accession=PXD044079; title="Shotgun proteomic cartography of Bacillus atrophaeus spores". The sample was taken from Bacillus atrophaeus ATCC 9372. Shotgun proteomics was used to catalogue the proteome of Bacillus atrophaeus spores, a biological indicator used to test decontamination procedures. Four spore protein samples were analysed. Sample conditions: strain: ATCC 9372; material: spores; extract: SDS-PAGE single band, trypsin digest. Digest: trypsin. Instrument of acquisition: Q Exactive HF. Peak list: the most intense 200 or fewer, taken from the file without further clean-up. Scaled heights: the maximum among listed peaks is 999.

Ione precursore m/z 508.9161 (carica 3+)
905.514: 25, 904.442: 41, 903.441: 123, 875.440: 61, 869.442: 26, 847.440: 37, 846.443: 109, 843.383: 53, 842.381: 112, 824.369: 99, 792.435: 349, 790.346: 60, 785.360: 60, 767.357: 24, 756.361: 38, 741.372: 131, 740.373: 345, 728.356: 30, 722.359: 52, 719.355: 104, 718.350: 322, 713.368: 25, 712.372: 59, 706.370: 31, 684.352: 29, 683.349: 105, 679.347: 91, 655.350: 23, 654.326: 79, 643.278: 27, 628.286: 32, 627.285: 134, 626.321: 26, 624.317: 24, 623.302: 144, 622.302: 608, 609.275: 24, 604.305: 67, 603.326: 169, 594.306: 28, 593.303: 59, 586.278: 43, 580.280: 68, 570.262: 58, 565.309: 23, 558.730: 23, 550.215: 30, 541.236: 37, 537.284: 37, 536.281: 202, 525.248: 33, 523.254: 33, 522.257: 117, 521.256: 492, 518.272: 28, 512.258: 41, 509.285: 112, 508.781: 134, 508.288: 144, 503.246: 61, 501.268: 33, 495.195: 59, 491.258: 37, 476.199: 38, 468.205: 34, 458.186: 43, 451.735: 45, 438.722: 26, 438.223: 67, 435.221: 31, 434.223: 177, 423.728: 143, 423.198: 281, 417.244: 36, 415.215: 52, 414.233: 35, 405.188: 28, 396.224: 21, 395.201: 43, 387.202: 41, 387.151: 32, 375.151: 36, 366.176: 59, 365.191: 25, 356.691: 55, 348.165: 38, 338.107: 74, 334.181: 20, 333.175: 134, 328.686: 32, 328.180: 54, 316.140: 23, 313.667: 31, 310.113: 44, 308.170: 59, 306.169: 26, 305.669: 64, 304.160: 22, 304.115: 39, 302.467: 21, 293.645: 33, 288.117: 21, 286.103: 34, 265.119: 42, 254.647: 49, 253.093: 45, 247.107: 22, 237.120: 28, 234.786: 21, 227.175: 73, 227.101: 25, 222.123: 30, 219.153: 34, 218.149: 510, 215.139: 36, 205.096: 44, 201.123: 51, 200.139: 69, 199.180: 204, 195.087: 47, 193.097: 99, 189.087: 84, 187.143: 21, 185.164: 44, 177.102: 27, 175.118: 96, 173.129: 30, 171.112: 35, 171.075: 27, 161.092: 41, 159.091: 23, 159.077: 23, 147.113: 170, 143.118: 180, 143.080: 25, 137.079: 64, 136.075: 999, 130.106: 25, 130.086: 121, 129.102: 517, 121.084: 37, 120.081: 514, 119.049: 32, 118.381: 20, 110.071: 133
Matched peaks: 110.071: immonium H | 120.081: immonium F | 121.084: immonium F M+1 | 129.102: y1-18 | 130.086: y1-17 | 130.106: y1-18 M+1 | 136.075: immonium Y | 137.079: immonium Y M+1 | 143.118: int GI-28 | 147.113: y1 | 161.092: int TS-28 | 171.075: int TS-18 | 171.112: int GI | 177.102: int FG-28 | 189.087: int TS | 195.087: int HG | 200.139: y2-18 | 201.123: a2 | 205.096: int FG | 218.149: y2 | 219.153: y2 M+1 | 247.107: int YT-18 | 253.093: int DH | 265.119: int YT | 286.103: int STD-18 | 288.117: int TDA | 304.115: int STD | 308.170: int HGI | 310.113: int DHG | 333.175: y3 | 334.181: y3 M+1 | 348.165: b3-18 | 366.176: b3 | 375.151: int STDA | 395.201: a4 | 405.188: b4-18 | 423.198: b4 | 434.223: y4 | 508.288: a5 | 518.272: b5-18 | 521.256: y5 | 522.257: y5 M+1 | 536.281: b5 | 537.284: b5 M+1 | 580.280: y11(2+) | 622.302: y6 | 623.302: y6 M+1 | 655.350: a6 | 683.349: b6 | 684.352: b6 M+1 | 712.372: a7 | 722.359: b7-18 | 740.373: b7 | 741.372: b7 M+1 | 767.357: y7-18 | 785.360: y7 | 824.369: y8-18 | 842.381: y8 | 843.383: y8 M+1 | 875.440: a8 | 903.441: b8 | 904.442: b8 M+1
Interpretation: LDHGIFGYTSTDAK, high
PTMs: none
Monoisotopic mass: 1523.7256 Da
Bonds covered: 11 of 13
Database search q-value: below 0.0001
From protein: cysteine-S-conjugate beta-lyase (BATR1942_13565, A0ABN3ZDB3)
Taxon: Bacillus atrophaeus
Residues the ladder does not order: L1-H3